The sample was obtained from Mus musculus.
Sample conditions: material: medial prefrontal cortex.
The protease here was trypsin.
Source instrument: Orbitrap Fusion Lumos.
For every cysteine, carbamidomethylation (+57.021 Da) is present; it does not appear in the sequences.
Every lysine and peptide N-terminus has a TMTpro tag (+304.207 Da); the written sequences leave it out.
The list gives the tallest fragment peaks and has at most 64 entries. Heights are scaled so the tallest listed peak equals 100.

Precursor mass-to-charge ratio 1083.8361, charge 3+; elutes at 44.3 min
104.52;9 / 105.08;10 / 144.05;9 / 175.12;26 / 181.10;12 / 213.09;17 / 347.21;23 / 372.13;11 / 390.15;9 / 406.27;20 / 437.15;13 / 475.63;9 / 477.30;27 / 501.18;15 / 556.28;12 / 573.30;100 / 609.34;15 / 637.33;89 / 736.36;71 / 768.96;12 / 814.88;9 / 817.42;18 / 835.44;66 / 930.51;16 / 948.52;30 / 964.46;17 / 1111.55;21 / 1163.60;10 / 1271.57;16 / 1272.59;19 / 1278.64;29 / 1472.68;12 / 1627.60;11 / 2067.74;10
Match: TACPTITNDPDCQSLCFEVYPETAR
Confidence: 0.98
Precursor mass error: +3.6 ppm | Share of listed intensity explained: 82% | Bond coverage: 14 of 24 | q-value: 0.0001 | Measured neutral mass: 3248.486 Da
Assignments:
104.52;9 <n/a> / 105.08;10 <n/a> / 144.05;9 <n/a> / 175.12;26 <y1> / 181.10;12 <n/a> / 213.09;17 <internal-DP> / 347.21;23 <y3> / 372.13;11 <n/a> / 390.15;9 <n/a> / 406.27;20 <b1> / 437.15;13 <internal-CFE> / 475.63;9 <n/a> / 477.30;27 <b2> / 501.18;15 <internal-PDCQ> / 556.28;12 <y9(2+)> / 573.30;100 <y5> / 609.34;15 <a3> / 637.33;89 <b3> / 736.36;71 <y6> / 768.96;12 <n/a> / 814.88;9 <n/a> / 817.42;18 <b5-H2O> / 835.44;66 <b5> / 930.51;16 <b6-H2O> / 948.52;30 <b6> / 964.46;17 <y8> / 1111.55;21 <y9> / 1163.60;10 <b8> / 1271.57;16 <y10> / 1272.59;19 <n/a> / 1278.64;29 <b9> / 1472.68;12 <n/a> / 1627.60;11 <n/a> / 2067.74;10 <n/a>